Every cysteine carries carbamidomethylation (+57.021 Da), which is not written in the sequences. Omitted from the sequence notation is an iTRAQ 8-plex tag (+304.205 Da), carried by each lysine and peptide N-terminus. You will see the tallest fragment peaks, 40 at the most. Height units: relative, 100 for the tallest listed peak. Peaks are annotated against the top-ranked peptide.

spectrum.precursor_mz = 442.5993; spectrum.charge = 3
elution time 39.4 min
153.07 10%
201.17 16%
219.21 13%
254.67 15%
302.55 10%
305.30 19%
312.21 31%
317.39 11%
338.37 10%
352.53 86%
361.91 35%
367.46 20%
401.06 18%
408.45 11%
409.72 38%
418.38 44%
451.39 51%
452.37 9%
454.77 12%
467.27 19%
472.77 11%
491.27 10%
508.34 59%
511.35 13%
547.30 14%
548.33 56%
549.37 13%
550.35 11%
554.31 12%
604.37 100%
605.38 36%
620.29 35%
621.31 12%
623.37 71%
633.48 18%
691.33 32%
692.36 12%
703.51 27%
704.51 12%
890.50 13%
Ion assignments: y1 +K 451.39, y2 +G 508.34, y2++ 254.67, y3 +D 623.37, y3++ 312.21, y4++ +V 361.91, y6++ +GE 454.77, b1 +I 418.38, b3 +GE 604.37, b4 +V 703.51, b4++ 352.53, b5++ +D 409.72, y2-NH3 491.27, y6-H2O 890.50, y1 isotope 452.37, b3 isotope 605.38, b4 isotope 704.51
Potential peptides:
1. IGEVDGK (0.50)
2. LGEVDGK (0.50)
These differ only by I and L, which have the same mass.
Neutral mass: 1324.776 Da

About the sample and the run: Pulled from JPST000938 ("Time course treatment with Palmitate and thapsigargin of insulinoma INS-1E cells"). The sample was prepared from Rattus rattus. Experimental condition: material: INS-1E insulinoma cells; strain: INS-1E. The proteins underwent trypsin digestion. Precursors were fragmented using CID; instrument: LTQ Orbitrap Velos. Fragment masses are of low resolution, good to about 0.5 m/z.